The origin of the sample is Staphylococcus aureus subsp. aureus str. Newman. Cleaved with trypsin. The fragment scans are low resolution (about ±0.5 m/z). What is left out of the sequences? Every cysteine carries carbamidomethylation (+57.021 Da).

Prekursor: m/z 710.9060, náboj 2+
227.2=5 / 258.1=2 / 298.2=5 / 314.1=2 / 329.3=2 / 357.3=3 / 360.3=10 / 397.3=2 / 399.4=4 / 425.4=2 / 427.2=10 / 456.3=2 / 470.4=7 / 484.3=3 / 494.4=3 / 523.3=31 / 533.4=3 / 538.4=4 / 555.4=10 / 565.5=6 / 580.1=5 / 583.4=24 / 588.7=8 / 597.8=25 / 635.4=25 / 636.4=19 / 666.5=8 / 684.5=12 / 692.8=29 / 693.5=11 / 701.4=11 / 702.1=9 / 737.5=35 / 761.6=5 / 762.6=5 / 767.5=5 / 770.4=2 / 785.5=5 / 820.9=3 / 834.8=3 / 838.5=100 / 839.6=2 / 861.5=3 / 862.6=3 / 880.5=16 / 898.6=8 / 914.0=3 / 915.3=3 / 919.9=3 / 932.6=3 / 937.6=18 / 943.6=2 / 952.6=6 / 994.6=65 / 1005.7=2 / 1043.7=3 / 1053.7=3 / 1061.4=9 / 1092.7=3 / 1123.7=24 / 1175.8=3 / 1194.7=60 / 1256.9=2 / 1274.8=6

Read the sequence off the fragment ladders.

The precursor appears at m/z 710.9060 with charge 2+; its neutral mass is 1419.797 Da.

y ladder, starting at 19.018 for water plus a proton, read from the C-terminus:
y ion 360.3: +341.3 = an unassigned stretch
y ion 523.3: +163.0 = Y
y ion 636.4: +113.1 = L/I
y ion 737.5: +101.1 = T
y ion 838.5: +101.0 = T
y ion 937.6: +99.1 = V
y ion 994.6: +57.0 = G
y ion 1123.7: +129.1 = E
y ion 1194.7: +71.0 = A
Beyond the last y ion, up to the whole peptide (MH+): 226.1 = tentatively E + P, or L/I + L/I, order unknown

b series, reading in from the N-terminus, initial value a proton (1.007):
b2 227.2: +226.2 = tentatively E + P, or L/I + L/I, order unknown
b3 298.2: +71.0 = A
b4 427.2: +129.0 = E
b5 484.3: +57.1 = G
b6 583.4: +99.1 = V
b7 684.5: +101.1 = T
b8 785.5: +101.0 = T
b9 898.6: +113.1 = L/I
b11 1175.8: +277.2 = tentatively N + Y, order unknown
b12 1274.8: +99.0 = V
What is left from the last b ion to MH+ less water: 128.0 = K/Q

Between the cleavages of b 1175.8 and y 360.3, by the precursor mass: 114.3 = N

That gives {226.2}AEGVTTLYNV(K/Q); these steps do not settle the rest. L = Leu or Ile.

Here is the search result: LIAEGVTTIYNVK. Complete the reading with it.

The gap of 226.2 is LI, calculated 226.168.
Whole peptide: calculated 1419.797 Da, measured 1419.797.

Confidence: firm, 99%
Matched peaks: 838.5 is y7, 994.6 is y9, 1194.7 is y11, 737.5 is y6, 523.3 is y4, 597.8 is y11^2+, 583.4 is b6, 1123.7 is y10, 636.4 is y5, 937.6 is y8, 880.5 is b9-H2O, 684.5 is b7, 555.4 is a6, 360.3 is y3, 427.2 is b4, 702.1 is precursor-H2O^2+, 898.6 is b9, 666.5 is b7-H2O, 565.5 is b6-H2O, 1274.8 is b12, 767.5 is b8-H2O, 227.2 is b2, 298.2 is b3, 785.5 is b8, 399.4 is a4, 1043.7 is b10-H2O, 484.3 is b5, 1175.8 is b11, 839.6 is y7 M+1, 1256.9 is b12-H2O, 456.3 is a5